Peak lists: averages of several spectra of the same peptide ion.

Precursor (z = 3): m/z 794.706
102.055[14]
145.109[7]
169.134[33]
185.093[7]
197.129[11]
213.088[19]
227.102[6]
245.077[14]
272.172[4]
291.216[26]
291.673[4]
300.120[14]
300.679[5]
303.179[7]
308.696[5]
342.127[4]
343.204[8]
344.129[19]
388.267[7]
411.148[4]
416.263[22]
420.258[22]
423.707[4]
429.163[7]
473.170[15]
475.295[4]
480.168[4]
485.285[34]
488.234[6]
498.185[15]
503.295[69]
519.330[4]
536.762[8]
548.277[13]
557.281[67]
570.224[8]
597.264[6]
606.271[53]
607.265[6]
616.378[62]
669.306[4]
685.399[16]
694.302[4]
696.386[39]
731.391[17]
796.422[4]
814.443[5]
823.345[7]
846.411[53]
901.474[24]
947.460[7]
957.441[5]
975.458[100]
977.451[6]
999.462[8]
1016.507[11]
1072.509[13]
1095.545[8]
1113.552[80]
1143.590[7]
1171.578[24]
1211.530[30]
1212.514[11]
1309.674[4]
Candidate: (itraq4)-ASLSPMDEPVPDSES(ph)PVEK(itraq4)
Confidence: 99%
Theoretical neutral mass: 2381.0953 Da
Bonds covered: 13 of 18
Species: Mus musculus
Order not shown by the fragments: A1-S2, P5-M6, P11-D12, S13-S15
Matched peaks: 102.055 -> E immonium | 145.109 -> cleaved tag | 169.134 -> internal PV-CO | 185.093 -> internal SP | 197.129 -> internal PV | 213.088 -> internal PD | 227.102 -> internal EP | 245.077 -> internal DE | 291.216 -> y1 | 300.120 -> internal PDS | 303.179 -> b2 | 308.696 -> y4^2+ | 342.127 -> internal DEP | 343.204 -> y5-H3PO4^2+ | 344.129 -> internal PMD | 388.267 -> a3 | 416.263 -> b3 | 420.258 -> y2 | 429.163 -> internal PDSE | 473.170 -> internal PMDE | 475.295 -> a4 | 485.285 -> b4-H2O | 503.295 -> b4 | 519.330 -> y3 | 557.281 -> y9-H3PO4^2+ | 570.224 -> internal PMDEP | 597.264 -> y9-H2O^2+ | 606.271 -> y9^2+ | 616.378 -> y4 | 685.399 -> y5-H3PO4 | 731.391 -> b6 | 814.443 -> y6-H3PO4 | 846.411 -> b7 | 901.474 -> y7-H3PO4 | 947.460 -> a8 | 957.441 -> b8-H2O | 975.458 -> b8 | 999.462 -> y7 | 1016.507 -> y8-H3PO4 | 1072.509 -> b9 | 1113.552 -> y9-H3PO4 | 1143.590 -> a10 | 1171.578 -> b10 | 1211.530 -> y9 | 1212.514 -> y9 isotope | 1309.674 -> y11-H3PO4

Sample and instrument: The origin of the sample is Mus musculus. Method used for fragmentation: HCD.